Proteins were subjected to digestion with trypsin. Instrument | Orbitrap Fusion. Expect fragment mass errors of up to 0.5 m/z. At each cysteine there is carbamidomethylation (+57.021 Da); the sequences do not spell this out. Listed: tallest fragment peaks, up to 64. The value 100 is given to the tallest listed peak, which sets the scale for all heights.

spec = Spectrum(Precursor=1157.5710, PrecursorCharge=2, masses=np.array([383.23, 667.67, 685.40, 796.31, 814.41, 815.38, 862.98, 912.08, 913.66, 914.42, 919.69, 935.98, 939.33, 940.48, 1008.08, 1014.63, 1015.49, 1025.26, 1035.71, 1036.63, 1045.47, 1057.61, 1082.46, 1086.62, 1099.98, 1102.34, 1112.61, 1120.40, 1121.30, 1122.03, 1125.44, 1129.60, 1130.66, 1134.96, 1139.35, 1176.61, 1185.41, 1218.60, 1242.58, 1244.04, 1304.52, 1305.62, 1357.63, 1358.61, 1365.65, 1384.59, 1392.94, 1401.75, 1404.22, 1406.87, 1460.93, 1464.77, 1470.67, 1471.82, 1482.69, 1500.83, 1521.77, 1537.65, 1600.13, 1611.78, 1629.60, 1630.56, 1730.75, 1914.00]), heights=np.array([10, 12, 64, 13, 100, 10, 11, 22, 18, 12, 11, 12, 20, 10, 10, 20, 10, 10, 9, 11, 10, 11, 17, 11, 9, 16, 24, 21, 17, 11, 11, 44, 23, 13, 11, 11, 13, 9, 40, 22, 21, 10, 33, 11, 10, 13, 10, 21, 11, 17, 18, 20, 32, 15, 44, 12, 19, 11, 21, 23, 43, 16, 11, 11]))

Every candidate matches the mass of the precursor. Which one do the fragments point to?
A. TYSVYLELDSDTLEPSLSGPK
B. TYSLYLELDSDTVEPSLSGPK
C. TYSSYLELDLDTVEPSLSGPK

The answer is C. A count of matched b and y ions gives 5 for A, 10 for B and 14 for C.

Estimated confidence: 0.99
Peak annotations:
ion	m/z
y7	685.40
y8	814.41
y8 M+1	815.38
y9	913.66
b8-H2O	939.33
b8-H2O M+1	940.48
y10	1014.63
y10 M+1	1015.49
y11-NH3	1112.61
y11	1129.60
y11 M+1	1130.66
b10	1185.41
y12	1242.58
y13	1357.63
y13 M+1	1358.61
b12	1401.75
y14	1470.67
y14 M+1	1471.82
b13-H2O	1482.69
b13	1500.83
b14-H2O	1611.78
b14	1629.60
b14 M+1	1630.56